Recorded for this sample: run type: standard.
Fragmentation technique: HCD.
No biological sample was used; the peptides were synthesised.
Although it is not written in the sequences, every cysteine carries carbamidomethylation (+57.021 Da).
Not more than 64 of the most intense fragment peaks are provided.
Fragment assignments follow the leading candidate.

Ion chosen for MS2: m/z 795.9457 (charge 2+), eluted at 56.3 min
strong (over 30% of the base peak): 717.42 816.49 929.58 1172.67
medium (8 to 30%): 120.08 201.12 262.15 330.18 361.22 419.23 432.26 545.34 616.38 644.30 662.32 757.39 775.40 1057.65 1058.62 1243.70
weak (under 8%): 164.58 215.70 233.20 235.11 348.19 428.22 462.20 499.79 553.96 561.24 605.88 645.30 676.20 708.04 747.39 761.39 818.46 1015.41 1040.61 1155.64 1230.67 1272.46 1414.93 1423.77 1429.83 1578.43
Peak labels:
816.49: y8
717.42: y7
929.58: y9
1172.67: y11
1057.65: y10
1243.70: y12
120.08: immonium F
616.38: y6
644.30: b6-H2O
432.26: y4
330.18: b3-H2O
662.32: b6
262.15: y2
545.34: y5
775.40: b7
361.22: y3
419.23: b4
201.12: b2
757.39: b7-H2O
462.20: internal FADQ
235.11: internal SF
1155.64: y11-NH3
1230.67: b12
348.19: b3
1040.61: y10-NH3
428.22: internal ADQI
Peptide call: ISFADQIVTALAVSR (99%)
Chemical formula: C71H119N19O22
Calculated monoisotopic mass: 1589.8777 Da
Mass error: -0.5 ppm
Measured neutral mass: 1589.877 Da